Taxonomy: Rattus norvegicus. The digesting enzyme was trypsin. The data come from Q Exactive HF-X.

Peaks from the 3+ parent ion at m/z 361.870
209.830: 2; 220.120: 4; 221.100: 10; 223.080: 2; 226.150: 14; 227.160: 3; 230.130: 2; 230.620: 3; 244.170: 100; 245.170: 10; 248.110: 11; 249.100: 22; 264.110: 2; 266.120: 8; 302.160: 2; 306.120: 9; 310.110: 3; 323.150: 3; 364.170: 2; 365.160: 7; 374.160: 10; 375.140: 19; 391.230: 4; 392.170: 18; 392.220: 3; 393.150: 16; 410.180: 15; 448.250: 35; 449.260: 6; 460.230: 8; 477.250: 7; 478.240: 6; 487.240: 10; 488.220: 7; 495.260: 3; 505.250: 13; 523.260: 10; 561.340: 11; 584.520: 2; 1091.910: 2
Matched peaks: 244.170 y2, 391.230 y3, 448.250 y4, 561.340 y5, 266.120 b2, 323.150 b3, 410.180 b4, 523.260 b5, 248.110 b2-H2O, 249.100 b2-NH3, 306.120 b3-NH3, 392.170 b4-H2O, 393.150 b4-NH3, 505.250 b5-H2O
ID: QHGSILGFPK (confidence 0.99)
Formula: C50H78N14O13
Calculated monoisotopic mass: 1082.5873 Da
Share of listed intensity explained: 65%
Backbone bonds with an ion: 7 of 9
From protein: Glutamate dehydrogenase 1, mitochondrial (Glud1, P10860)
Peptide ends: one end was not made by the enzyme
Order taken from the database: Q1-H2, P9-K10